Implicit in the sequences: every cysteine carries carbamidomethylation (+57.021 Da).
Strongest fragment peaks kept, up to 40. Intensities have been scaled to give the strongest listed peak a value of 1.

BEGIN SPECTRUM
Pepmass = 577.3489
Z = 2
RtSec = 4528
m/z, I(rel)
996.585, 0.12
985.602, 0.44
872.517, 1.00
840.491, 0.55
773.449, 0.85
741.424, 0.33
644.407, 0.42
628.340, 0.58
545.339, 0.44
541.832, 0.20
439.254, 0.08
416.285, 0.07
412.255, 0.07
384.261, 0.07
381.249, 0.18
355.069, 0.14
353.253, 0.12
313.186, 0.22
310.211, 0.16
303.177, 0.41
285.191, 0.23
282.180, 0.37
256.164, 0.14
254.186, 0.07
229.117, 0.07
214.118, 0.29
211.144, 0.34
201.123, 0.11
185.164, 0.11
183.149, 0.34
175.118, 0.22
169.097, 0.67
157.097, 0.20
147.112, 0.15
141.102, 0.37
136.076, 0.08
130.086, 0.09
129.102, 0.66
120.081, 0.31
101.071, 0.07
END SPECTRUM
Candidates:
1) APIVEVGTVLR [0.99]
Modifications: none
Calculated mass: 1152.6867 Da
Error: -3.0 ppm
Matched intensity: 65%
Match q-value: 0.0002
Stretches of unproven order: G7-L10
Peak identities:
872.52	y8
773.45	y7
169.10	b2
129.10	internal VG-CO
985.60	y9
545.34	y5
644.41	y6
141.10	a2
282.18	b3
183.15	internal PI-CO
211.14	internal PI
175.12	y1
541.83	y10²⁺
157.10	internal VG
381.25	b4
310.21	internal PIV
353.25	a4
201.12	internal TV
439.25	internal PIVE
229.12	internal VE
254.19	a3

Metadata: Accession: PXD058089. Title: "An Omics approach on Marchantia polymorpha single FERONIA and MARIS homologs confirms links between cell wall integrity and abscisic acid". Sample origin: Marchantia polymorpha. Conditions of this sample: run type: fraction series; material: thallus with rhizoids; pooled conditions: Tak-1, Tak-2, Mpfer-1, Mpmri-1; extract: strong cation exchange fractionation; fraction: SCX fraction 6. Peptides were generated by digestion with trypsin. Spectra from Q Exactive Plus, fragmentation method HCD.